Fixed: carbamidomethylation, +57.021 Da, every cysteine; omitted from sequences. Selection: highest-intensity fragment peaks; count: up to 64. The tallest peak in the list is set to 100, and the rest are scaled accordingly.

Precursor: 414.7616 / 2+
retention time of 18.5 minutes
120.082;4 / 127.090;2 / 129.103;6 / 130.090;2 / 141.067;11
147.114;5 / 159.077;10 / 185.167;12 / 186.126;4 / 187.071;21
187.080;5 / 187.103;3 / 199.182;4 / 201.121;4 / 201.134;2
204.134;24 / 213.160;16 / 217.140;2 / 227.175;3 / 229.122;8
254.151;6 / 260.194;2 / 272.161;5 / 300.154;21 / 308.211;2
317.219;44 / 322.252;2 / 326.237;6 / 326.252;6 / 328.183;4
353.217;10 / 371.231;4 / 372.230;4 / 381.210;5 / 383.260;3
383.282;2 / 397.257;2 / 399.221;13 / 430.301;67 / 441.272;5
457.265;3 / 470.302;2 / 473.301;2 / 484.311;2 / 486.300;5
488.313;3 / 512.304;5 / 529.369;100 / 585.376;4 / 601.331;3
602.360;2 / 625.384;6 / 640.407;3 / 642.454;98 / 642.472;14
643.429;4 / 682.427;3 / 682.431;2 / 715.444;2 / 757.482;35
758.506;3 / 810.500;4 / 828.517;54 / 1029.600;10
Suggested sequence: ADIVILGK - 0.99
Modifications: none
Elemental formula: C38H69N9O11
Explained intensity: 76%
Bonds covered: 7 of 7
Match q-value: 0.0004
Neutral mass: 827.509 Da
Fragment annotation: 129.10 y1-H2O+, 147.11 y1+, 159.08 a2+, 187.07 b2+, 199.18 internal IL-CO, 204.13 y2+, 213.16 internal IV, 227.18 internal IL, 272.16 a3+, 300.15 b3+, 317.22 y3+, 328.18 internal DIV, 371.23 a4+, 381.21 b4-H2O+, 399.22 b4+, 430.30 y4+, 441.27 internal DIVI, 484.31 a5+, 512.30 b5+, 529.37 y5+, 625.38 b6+, 642.45 y6+, 757.48 y7+, 828.52 p+

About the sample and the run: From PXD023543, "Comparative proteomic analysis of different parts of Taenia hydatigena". The biological source of the sample is Taenia hydatigena. Protease used: trypsin. The mass spectrometer was TripleTOF 5600.